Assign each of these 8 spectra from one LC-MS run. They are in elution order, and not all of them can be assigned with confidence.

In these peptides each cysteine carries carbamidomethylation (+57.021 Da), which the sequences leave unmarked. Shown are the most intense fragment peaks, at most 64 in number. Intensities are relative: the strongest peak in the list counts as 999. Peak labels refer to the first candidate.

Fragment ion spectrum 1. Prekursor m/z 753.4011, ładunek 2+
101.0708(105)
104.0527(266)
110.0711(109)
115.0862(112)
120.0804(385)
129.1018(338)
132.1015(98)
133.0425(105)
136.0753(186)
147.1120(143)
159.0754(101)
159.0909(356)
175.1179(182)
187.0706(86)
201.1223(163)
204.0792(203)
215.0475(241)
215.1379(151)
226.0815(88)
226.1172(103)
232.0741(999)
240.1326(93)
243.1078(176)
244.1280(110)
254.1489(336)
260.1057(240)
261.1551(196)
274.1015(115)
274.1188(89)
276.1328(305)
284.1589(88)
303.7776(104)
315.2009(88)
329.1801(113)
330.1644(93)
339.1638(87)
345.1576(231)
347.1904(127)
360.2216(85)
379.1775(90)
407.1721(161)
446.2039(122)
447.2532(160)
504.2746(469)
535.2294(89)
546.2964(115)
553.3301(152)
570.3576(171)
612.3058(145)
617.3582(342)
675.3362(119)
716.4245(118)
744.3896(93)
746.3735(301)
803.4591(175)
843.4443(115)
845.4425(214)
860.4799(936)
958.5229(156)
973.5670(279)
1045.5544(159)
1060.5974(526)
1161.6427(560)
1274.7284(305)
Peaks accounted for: 147.11 [y1 +K]; 261.16 [y2 +N]; 360.22 [y3 +V]; 447.25 [y4 +S]; 504.27 [y5 +G]; 617.36 [y6 +I]; 716.42 [y7 +V]; 803.46 [y8 +S]; 860.48 [y9 +G]; 973.57 [y10 +L]; 1060.60 [y11 +S]; 1161.64 [y12 +T]; 1274.73 [y13 +L]; 232.07 [b2 +AC]; 345.16 [b3 +L]; 446.20 [b4 +T]; 129.10 [y1-H2O]; 244.13 [y2-NH3]; 843.44 [y9-NH3]; 204.08 [a2]; 744.39 [parent-H2O²⁺]; 201.12 [int(SL)]; 215.14 [int(LT)]; 274.12 [int(CL)]; 133.04 [C(cam) immonium]
Proposed peptide: ACLTSLGSVIGSVNK (moderate)

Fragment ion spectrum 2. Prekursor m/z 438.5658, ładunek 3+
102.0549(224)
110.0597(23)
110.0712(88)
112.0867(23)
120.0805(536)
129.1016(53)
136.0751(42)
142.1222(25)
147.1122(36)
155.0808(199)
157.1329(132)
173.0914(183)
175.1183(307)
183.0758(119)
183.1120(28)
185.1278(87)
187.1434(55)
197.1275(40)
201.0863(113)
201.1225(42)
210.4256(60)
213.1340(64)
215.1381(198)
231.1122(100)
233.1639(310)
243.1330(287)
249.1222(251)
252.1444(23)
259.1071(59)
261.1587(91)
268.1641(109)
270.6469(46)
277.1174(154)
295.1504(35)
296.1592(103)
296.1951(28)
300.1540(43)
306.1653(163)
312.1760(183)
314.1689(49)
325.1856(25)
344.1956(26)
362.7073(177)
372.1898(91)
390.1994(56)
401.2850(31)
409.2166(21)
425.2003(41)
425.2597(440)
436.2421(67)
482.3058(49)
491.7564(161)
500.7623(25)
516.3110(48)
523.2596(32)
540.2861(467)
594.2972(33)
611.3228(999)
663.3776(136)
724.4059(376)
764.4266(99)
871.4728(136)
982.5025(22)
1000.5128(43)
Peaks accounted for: 175.12 [y1 +R]; 312.18 [y2 +H]; 425.26 [y3 +L]; 213.13 [y3²⁺]; 540.29 [y4 +D]; 270.65 [y4²⁺]; 611.32 [y5 +A]; 306.17 [y5²⁺]; 724.41 [y6 +L]; 362.71 [y6²⁺]; 871.47 [y7 +F]; 436.24 [y7²⁺]; 1000.51 [y8 +E]; 500.76 [y8²⁺]; 201.09 [b2 +EA]; 314.17 [b3 +L]; 295.15 [y2-NH3]; 523.26 [y4-NH3]; 594.30 [y5-NH3]; 982.50 [y8-H2O]; 491.76 [y8-H2O²⁺]; 183.08 [b2-H2O]; 296.16 [b3-H2O]; 425.20 [b4-H2O]; 102.05 [a1]; 173.09 [a2]; 157.13 [int(AL-CO)]; 185.13 [int(AL)]; 215.14 [int(LE-CO)]; 233.16 [int(FL-CO)]; 243.13 [int(LE)]; 249.12 [int(EF-CO)]; 259.11 [int(EF-H2O)]; 261.16 [int(FL)]; 277.12 [int(EF)]; 300.15 [int(LAD)]; 372.19 [int(LEF-H2O)]; 390.20 [int(LEF)]; 110.07 [H immonium]; 112.09 [R-NH3 immonium]; 120.08 [F immonium]
Proposed peptide: EALEFLADLHR (very high)
Matched intensity: 84% | Cleavages seen: 9 of 10 | From protein: Malate synthase (LOC116307235, A0A6P8J861)

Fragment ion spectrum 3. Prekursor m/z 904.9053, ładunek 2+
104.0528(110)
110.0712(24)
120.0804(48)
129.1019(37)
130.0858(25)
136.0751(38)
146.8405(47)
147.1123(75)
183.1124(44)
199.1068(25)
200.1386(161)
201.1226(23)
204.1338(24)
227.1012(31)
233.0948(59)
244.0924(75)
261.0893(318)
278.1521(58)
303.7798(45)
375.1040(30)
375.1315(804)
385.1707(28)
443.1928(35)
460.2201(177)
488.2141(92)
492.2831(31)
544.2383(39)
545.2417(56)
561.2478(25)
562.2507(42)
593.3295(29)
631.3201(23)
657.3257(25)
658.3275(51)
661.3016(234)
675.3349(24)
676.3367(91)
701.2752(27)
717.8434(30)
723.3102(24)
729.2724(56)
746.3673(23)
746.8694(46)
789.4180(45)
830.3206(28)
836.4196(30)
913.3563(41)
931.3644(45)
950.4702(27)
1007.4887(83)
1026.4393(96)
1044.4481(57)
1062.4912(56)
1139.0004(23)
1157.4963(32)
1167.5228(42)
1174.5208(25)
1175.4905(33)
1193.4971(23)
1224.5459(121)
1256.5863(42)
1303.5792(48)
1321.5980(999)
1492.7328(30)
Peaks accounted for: 147.11 [y1 +K]; 278.15 [y2 +M]; 492.28 [y4 +TI]; 593.33 [y5 +T]; 950.47 [y9]; 1007.49 [y10 +G]; 1167.52 [y11 +C]; 1224.55 [y12 +G]; 1321.60 [y13 +P]; 661.30 [y13²⁺]; 717.84 [y14²⁺ +I]; 261.09 [b2 +ME]; 375.13 [b3 +N]; 488.21 [b4 +I]; 129.10 [y1-H2O]; 130.09 [y1-NH3]; 1303.58 [y13-H2O]; 233.09 [a2]; 460.22 [a4]; 244.09 [int(EN)]; 104.05 [M immonium]
Proposed peptide: MENIPGCGGGGWTTIMK (very high)
Matched intensity: 66% | Cleavages seen: 11 of 16 | From protein: Uncharacterized skeletal organic matrix protein 5-like (LOC116287123, A0A6P8HAA5)

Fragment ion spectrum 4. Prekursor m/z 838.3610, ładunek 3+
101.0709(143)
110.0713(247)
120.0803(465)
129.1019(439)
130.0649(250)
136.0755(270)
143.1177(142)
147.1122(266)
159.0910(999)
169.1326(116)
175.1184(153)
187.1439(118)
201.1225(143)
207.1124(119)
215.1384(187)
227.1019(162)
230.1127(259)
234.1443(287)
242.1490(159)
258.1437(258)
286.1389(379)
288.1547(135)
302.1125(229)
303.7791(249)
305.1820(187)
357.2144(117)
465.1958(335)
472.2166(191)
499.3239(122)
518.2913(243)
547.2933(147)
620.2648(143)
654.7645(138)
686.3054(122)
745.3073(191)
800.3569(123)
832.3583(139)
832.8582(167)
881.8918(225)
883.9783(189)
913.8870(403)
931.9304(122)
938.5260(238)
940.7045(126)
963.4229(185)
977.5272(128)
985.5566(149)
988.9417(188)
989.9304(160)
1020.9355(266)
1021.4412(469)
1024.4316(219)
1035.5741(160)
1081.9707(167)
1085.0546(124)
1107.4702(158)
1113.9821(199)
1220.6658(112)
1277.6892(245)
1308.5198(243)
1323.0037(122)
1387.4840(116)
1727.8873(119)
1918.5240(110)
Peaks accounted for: 147.11 [y1 +K]; 234.14 [y2 +S]; 305.18 [y3 +A]; 1024.43 [y10]; 1308.52 [y12 +HM(+15.99)]; 654.76 [y12²⁺]; 832.36 [y15²⁺ +NQI]; 913.89 [y16²⁺ +Y]; 1020.94 [y18²⁺ +DV]; 1113.98 [y19²⁺ +W]; 286.14 [b3 +DGL]; 472.22 [b4 +W]; 686.31 [b6 +DV]; 963.42 [b8 +YN]; 129.10 [y1-H2O]; 288.15 [y3-NH3]; 1107.47 [y11-CH4SO]; 800.36 [y15-CH4SO²⁺]; 881.89 [y16-CH4SO²⁺]; 988.94 [y18-CH4SO²⁺]; 1081.97 [y19-CH4SO²⁺]; 258.14 [a3]; 101.07 [Q immonium]; 110.07 [H immonium]; 136.08 [Y immonium]; 159.09 [W immonium]; 832.86 [y15²⁺ 13C]; 1021.44 [y18²⁺ 13C]
Proposed peptide: DGLWDVYNQIHM(+15.99)GSCAENTASK at M+1 (high)
Matched intensity: 53% | Cleavages seen: 10 of 21 | From protein: acetyl-CoA C-acetyltransferase (LOC116304251, A0A6P8IS66)

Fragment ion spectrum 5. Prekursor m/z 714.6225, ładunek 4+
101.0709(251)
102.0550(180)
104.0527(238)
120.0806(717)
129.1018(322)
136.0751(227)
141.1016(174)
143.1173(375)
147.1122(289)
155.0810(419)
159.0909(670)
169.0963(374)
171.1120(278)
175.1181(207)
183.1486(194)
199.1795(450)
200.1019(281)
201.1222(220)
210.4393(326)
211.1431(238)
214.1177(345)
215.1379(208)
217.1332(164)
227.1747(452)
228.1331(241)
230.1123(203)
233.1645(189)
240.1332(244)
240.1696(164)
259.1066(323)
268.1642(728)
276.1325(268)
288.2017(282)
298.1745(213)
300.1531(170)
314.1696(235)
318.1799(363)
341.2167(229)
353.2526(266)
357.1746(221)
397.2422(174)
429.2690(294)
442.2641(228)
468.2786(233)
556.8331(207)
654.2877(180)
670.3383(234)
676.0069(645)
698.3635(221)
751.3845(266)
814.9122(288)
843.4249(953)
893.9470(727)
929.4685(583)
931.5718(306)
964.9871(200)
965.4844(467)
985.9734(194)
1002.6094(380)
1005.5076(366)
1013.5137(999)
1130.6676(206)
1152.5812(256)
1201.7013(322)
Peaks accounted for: 175.12 [y1 +R]; 288.20 [y2 +L]; 814.91 [y15²⁺]; 843.42 [y16²⁺ +G]; 893.95 [y17²⁺ +T]; 929.47 [y18²⁺ +A]; 964.99 [y19²⁺ +A]; 1013.51 [y20²⁺ +P]; 676.01 [y20³⁺]; 155.08 [b2 +GP]; 268.16 [b3 +L]; 670.34 [y11-NH3²⁺]; 698.36 [y12-H2O²⁺]; 240.17 [a3]; 230.11 [int(ATG)]; 240.13 [int(PAA)]; 314.17 [int(AEL)]; 318.18 [int(FIG)]; 102.06 [E immonium]; 104.05 [M immonium]; 120.08 [F immonium]; 136.08 [Y immonium]; 965.48 [y19²⁺ 13C]
Proposed peptide: GPLIFIGMPAATGGASGAHFYRPPAELR at M+1 (high)
Matched intensity: 46% | Cleavages seen: 10 of 27 | From protein: chitinase (LOC116307000, A0A6P8J0J2)

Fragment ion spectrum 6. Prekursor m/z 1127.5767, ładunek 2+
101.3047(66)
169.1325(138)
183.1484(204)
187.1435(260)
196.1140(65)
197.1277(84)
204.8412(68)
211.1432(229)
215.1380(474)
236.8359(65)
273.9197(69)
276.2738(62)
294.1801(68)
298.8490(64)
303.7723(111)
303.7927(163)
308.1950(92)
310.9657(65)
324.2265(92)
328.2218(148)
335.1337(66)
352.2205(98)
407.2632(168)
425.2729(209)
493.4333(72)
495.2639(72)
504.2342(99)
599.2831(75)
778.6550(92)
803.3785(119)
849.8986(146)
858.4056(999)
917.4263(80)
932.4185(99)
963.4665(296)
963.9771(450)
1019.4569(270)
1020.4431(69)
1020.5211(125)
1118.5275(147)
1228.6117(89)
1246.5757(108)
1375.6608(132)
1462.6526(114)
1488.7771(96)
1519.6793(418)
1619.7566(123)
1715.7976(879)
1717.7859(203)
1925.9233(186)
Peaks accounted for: 504.23 [y4]; 803.38 [y7 +AVE]; 932.42 [y8 +E]; 1019.46 [y9 +S]; 1118.53 [y10 +V]; 1246.58 [y11 +Q]; 1462.65 [y13 +SE]; 1519.68 [y14 +G]; 1715.80 [y16 +PV]; 858.41 [y16²⁺]; 1925.92 [y18 +PL]; 963.47 [y18²⁺]; 215.14 [b2 +TL]; 328.22 [b3 +L]; 425.27 [b4 +P]; 849.90 [y16-NH3²⁺]; 197.13 [b2-H2O]; 407.26 [b4-H2O]; 187.14 [a2]; 183.15 [int(LP-CO)]; 211.14 [int(LP)]; 308.20 [int(PLP)]; 324.23 [int(LLP)]
Proposed peptide: TLLPLPVGSEQVSEAVEAEER at M+1 (very high)
Matched intensity: 67% | Cleavages seen: 12 of 20 | From protein: LOW QUALITY PROTEIN: dynein beta chain, ciliary-like (LOC116291215, A0A6P8HER0)

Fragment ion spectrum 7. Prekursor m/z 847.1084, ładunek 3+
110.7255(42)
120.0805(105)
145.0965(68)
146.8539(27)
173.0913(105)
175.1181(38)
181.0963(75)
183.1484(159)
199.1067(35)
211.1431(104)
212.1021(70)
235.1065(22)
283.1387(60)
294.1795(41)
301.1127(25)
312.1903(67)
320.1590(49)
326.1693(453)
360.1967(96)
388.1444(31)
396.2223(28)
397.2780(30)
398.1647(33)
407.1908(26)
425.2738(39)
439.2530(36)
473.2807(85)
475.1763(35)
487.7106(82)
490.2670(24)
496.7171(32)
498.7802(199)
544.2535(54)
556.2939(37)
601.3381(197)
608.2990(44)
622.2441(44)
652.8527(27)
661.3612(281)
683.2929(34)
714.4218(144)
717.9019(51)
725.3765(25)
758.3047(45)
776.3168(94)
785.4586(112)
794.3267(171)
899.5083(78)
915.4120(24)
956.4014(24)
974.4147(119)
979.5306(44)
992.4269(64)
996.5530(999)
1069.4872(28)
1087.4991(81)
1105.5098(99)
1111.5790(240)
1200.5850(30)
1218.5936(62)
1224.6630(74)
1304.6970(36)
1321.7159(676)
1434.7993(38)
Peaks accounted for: 175.12 [y1 +R]; 360.20 [y3 +GQ]; 473.28 [y4 +L]; 601.34 [y5 +Q]; 714.42 [y6 +I]; 785.46 [y7 +A]; 899.51 [y8 +N]; 996.55 [y9 +P]; 498.78 [y9²⁺]; 1111.58 [y10 +D]; 556.29 [y10²⁺]; 1224.66 [y11 +L]; 1321.72 [y12 +P]; 661.36 [y12²⁺]; 1434.80 [y13 +I]; 717.90 [y13²⁺]; 173.09 [b2 +TA]; 320.16 [b3 +F]; 407.19 [b4 +S]; 794.33 [b8]; 992.43 [b10 +PT]; 1105.51 [b11 +I]; 1218.59 [b12 +I]; 979.53 [y9-NH3]; 490.27 [y9-NH3²⁺]; 1304.70 [y12-NH3]; 652.85 [y12-NH3²⁺]; 776.32 [b8-H2O]; 974.41 [b10-H2O]; 1087.50 [b11-H2O]; 1200.59 [b12-H2O]; 145.10 [a2]; 181.10 [int(PT-H2O)]; 183.15 [int(IP-CO)]; 199.11 [int(PT)]; 211.14 [int(IP)]; 212.10 [int(PN)]; 235.11 [int(FS)]; 283.14 [int(GQP)]; 294.18 [int(PTI-H2O)]; 301.11 [int(N(+0.98)GQ)]; 312.19 [int(PTI)]; 326.17 [int(PLD)]; 388.14 [int(SN(+0.98)GQ)]; 396.22 [int(PNAI)]; 398.16 [int(N(+0.98)GQP)]; 425.27 [int(PTII)]; 439.25 [int(IPLD)]; 608.30 [int(PLDPNA)]; 120.08 [F immonium]
Proposed peptide: TAFSSN(+0.98)GQPTIIPLDPNAIQLGQR (high); or TAFSSNGQ(+0.98)PTIIPLDPNAIQLGQR (very low)
Matched intensity: 92% | Cleavages seen: 17 of 23 | From protein: Metalloendopeptidase (LOC116293897, A0A6P8HLH9)

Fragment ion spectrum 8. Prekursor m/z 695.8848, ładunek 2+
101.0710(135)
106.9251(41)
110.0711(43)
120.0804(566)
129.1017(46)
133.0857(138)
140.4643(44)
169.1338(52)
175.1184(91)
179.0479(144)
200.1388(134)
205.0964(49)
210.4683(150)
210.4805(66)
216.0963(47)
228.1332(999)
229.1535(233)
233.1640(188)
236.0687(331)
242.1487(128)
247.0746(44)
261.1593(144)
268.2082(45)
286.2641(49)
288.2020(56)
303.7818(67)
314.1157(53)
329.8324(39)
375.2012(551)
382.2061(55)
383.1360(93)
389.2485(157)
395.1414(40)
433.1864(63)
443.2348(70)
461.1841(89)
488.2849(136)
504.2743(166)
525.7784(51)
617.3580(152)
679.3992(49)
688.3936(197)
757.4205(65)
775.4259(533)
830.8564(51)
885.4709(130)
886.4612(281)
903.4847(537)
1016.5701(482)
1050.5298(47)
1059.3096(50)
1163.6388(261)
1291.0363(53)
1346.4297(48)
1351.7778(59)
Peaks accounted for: 175.12 [y1 +R]; 288.20 [y2 +L]; 389.25 [y3 +T]; 504.27 [y4 +D]; 617.36 [y5 +I]; 688.39 [y6 +A]; 775.43 [y7 +S]; 903.48 [y8 +Q]; 1016.57 [y9 +I]; 1163.64 [y10 +F]; 228.13 [b2 +(+43.01)-AI]; 375.20 [b3 +F]; 488.28 [b4 +I]; 757.42 [y7-H2O]; 885.47 [y8-H2O]; 886.46 [y8-NH3]; 200.14 [a2]; 216.10 [int(QS)]; 233.16 [int(IF-CO)]; 242.15 [int(IQ)]; 261.16 [int(IF)]; 101.07 [Q immonium]; 120.08 [F immonium]
Proposed peptide: (+43.01)-AIFIQSAIDTLR (high)
Matched intensity: 71% | Cleavages seen: 10 of 11 | From protein: Acidic mammalian chitinase-like (LOC116305530, A0A6P8IZG9)

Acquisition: Organism of origin: Actinia fragacea. Experimental condition: extract: SDT buffer protein extract, trypsin digest. The digest was prepared with trypsin. Acquired on Q Exactive HF with HCD.